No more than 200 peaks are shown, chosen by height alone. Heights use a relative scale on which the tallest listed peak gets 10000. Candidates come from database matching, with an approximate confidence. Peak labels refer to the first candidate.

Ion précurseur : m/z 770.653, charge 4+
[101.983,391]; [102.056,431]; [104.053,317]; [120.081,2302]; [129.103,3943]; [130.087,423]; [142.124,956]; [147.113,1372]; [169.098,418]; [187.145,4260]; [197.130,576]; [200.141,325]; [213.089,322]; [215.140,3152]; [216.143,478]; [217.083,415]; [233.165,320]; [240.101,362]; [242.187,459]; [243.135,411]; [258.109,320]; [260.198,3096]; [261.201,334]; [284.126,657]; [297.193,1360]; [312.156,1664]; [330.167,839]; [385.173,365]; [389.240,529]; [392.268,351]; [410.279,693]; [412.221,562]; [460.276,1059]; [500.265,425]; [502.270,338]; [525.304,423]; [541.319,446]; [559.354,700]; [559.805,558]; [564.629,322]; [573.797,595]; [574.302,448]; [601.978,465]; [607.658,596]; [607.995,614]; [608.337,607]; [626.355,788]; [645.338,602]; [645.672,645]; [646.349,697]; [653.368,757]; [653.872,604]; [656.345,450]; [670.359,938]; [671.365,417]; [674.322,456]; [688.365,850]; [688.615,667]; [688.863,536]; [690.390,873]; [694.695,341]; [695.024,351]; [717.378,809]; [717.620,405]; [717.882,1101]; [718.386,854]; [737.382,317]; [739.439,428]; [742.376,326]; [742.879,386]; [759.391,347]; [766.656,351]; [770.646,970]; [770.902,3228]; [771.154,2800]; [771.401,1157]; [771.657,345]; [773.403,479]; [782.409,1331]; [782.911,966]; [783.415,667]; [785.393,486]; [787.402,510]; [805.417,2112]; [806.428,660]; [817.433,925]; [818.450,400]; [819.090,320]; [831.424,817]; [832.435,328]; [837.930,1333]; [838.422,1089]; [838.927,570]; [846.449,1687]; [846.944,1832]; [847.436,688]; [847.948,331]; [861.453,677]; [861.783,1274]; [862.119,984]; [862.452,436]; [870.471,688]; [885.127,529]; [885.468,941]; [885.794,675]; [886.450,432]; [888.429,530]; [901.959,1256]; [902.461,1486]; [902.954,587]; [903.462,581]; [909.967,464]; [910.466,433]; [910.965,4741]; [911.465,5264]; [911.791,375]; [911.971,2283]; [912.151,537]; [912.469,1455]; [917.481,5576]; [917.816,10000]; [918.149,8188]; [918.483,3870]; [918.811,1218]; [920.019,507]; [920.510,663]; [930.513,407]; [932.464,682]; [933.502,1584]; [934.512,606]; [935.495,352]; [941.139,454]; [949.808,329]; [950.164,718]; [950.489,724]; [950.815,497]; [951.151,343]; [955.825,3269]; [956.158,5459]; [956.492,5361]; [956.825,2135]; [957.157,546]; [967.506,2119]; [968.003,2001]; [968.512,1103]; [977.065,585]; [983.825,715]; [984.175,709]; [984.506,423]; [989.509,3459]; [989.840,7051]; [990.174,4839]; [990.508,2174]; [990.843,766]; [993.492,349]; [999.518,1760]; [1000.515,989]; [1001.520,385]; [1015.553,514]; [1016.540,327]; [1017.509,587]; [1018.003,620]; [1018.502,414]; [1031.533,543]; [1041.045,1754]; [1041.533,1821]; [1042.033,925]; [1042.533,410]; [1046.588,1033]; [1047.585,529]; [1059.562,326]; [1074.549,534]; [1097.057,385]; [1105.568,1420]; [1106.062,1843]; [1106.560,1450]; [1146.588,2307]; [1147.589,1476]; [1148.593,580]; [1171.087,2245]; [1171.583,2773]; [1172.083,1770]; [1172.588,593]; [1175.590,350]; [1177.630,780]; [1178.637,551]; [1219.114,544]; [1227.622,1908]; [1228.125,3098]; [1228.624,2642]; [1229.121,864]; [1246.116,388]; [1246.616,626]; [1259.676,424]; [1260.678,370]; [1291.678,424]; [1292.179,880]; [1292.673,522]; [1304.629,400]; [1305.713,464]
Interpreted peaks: y1 at 147.113; y2 at 260.198; y3 at 389.240; y4 at 460.276; y5 at 559.354; y6 at 690.390; y7 at 805.417; y8 at 933.502; y9 at 1046.588; y10 at 1177.630; y11 at 1305.713; y11^2 at 653.368; y12^2 at 717.882; y13^2 at 782.409; y14^2 at 846.449; y14^3 at 564.629; y15^2 at 910.965; y16^2 at 967.506; y16^3 at 645.338; y17^2 at 1041.045; y18^2 at 1105.568; y18^3 at 737.382; y19^2 at 1171.087; y20^2 at 1227.622; y21^2 at 1291.678; y21^3 at 861.453; y22^3 at 885.127; y23^3 at 917.481; y23^4 at 688.365; y24^3 at 955.825; y25^3 at 989.509; b2 at 215.140; b3 at 330.167; b6 at 626.355; b7 at 739.439; b8 at 870.471; b9 at 999.518; b9^2 at 500.265; b10 at 1146.588; b10^2 at 573.797; b11 at 1259.676; b17^2 at 1017.509; y1-18 at 129.103; y1-17 at 130.087; y2-18 at 242.187; y7-18 at 787.402; y13-18^2 at 773.403; y14-17^2 at 837.930; y15-18^2 at 901.959; y18-17^2 at 1097.057; y20-17^2 at 1219.114; b2-18 at 197.130; b3-18 at 312.156; b6-18 at 608.337; a2 at 187.145; int. PA at 169.098; int. AK at 200.141; int. DP at 213.089; int. TD at 217.083; int. EQ-18 at 240.101; int. IE at 243.135; int. EQ at 258.109; int. DPA at 284.126; int. PAK at 297.193; int. TDPA at 385.173; int. PAKL at 410.279; int. DPAK at 412.221; int. KLME at 502.270; int. PAKLM at 541.319; int. PAKLME at 670.359; E immonium at 102.056; M immonium at 104.053; F immonium at 120.081; b2 M+1 at 216.143; y2 M+1 at 261.201; b10^2 M+1 at 574.302; y16^3 M+1 at 645.672; y11^2 M+1 at 653.872; int. PAKLME M+1 at 671.365; y23^4 M+1 at 688.615; y23^4 M+2 at 688.863; y12^2 M+1 at 718.386; y13^2 M+1 at 782.911; y13^2 M+2 at 783.415; y14^2 M+1 at 846.944; y21^3 M+1 at 861.783; y21^3 M+2 at 862.119; y21^3 M+3 at 862.452; y22^3 M+1 at 885.468; y15-18^2 M+1 at 902.461; y15^2 M+1 at 911.465; y15^2 M+2 at 911.971; y15^2 M+3 at 912.469; y23^3 M+1 at 917.816; y23^3 M+2 at 918.149; y23^3 M+3 at 918.483; y8 M+1 at 934.512; y24^3 M+1 at 956.158; y24^3 M+2 at 956.492; y24^3 M+3 at 956.825; y16^2 M+1 at 968.003; y16^2 M+2 at 968.512; y25^3 M+1 at 989.840; y25^3 M+2 at 990.174; y25^3 M+3 at 990.508; b9 M+1 at 1000.515; b9 M+2 at 1001.520; b17^2 M+1 at 1018.003; b17^2 M+2 at 1018.502; y9 M+1 at 1047.585; y18^2 M+1 at 1106.062; y18^2 M+2 at 1106.560; b10 M+1 at 1147.589; b10 M+2 at 1148.593; y19^2 M+1 at 1171.583; y19^2 M+2 at 1172.083; y19^2 M+3 at 1172.588; y10 M+1 at 1178.637; y20^2 M+1 at 1228.125; y20^2 M+2 at 1228.624; y20^2 M+3 at 1229.121; b11 M+1 at 1260.678; y21^2 M+1 at 1292.179; y21^2 M+2 at 1292.673
Match: ITDPAKLMEFIEQEEKMLKDMVAEIK, probability 0.99
Theoretical neutral mass: 3078.5691 Da | Share of listed intensity explained: 80% | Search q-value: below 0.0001 | Order not fixed by the main ion series: none

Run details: Species listed for the study: Nitratidesulfovibrio vulgaris str. Hildenborough and Methanococcus maripaludis S2. Conditions of this sample: treatment: monoculture; material: whole cells; medium: CCMA medium, anaerobic, 37 °C; time: stationary phase. The proteins were cleaved with trypsin. Instrument used: Orbitrap Exploris 480. Fragmentation used: HCD.